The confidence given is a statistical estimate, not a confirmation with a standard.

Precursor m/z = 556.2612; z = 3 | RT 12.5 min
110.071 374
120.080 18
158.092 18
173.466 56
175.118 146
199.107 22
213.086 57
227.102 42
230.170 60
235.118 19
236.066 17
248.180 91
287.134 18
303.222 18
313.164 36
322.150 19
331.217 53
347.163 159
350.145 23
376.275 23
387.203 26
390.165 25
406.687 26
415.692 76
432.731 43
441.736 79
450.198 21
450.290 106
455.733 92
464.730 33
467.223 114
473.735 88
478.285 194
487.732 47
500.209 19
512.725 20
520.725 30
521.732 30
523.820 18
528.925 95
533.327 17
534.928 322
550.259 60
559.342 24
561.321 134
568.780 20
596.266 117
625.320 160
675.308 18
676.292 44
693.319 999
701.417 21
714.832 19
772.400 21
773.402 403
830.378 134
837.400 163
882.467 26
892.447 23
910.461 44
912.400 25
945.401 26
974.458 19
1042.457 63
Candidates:
- [+229.1629]-TFM[+15.9949]PDHPEYER: very high
Modifications: a TMT 6/10/11-plex tag on the N-terminus and oxidation on M3 | Precursor mass error: -2.5 ppm | Cleavages seen: 9 of 10 | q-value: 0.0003 | Source protein: 60S acidic ribosomal protein P0 (CTHT_0067070, G0SGP3) | Location: 65-75 | Taxon: Chaetomium thermophilum | Residues whose order the peaks leave open: Y9-E10
Assignments:
- y1, 175.118
- y3, 467.223
- y4, 596.266
- y5, 693.319
- y5++, 347.163
- y6, 830.378
- y6++, 415.692
- y7, 945.401
- y8, 1042.457
- y8++, 521.732
- b1, 331.217
- b2, 478.285
- b3, 625.320
- b5, 837.400
- b6, 974.458
- b6++, 487.732
- y1-NH3, 158.092
- y2-NH3, 287.134
- y3-NH3, 450.198
- y5-H2O, 675.308
- y5-NH3, 676.292
- y6-H2O++, 406.687
- y8-H2O++, 512.725
- b3-CH4SO, 561.321
- b5-CH4SO, 773.402
- b6-CH4SO, 910.461
- a1, 303.222
- a2, 450.290
- precursor-CH4SO+++, 534.928
- precursor-H2O+++, 550.259
- int PE-CO, 199.107
- int PD, 213.086
- int PE, 227.102
- int HP, 235.118
- int PDH, 350.145
- int PEY, 390.165
- H immonium, 110.071
- F immonium, 120.080
- intact tag, 230.170

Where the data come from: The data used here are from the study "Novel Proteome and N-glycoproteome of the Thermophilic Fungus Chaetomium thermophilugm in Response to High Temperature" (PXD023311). This sample is of Thermochaetoides thermophila origin. The sample: strain: CGMCC 3.17990; material: mycelium; medium: CCM medium; time: 3 days growth; temperature: 30, 50 and 55 °C mixed in one TMT set; fraction: 6. Protease for the digest: trypsin. Mass spectrometer: Q Exactive Plus. Fragmentation method: HCD.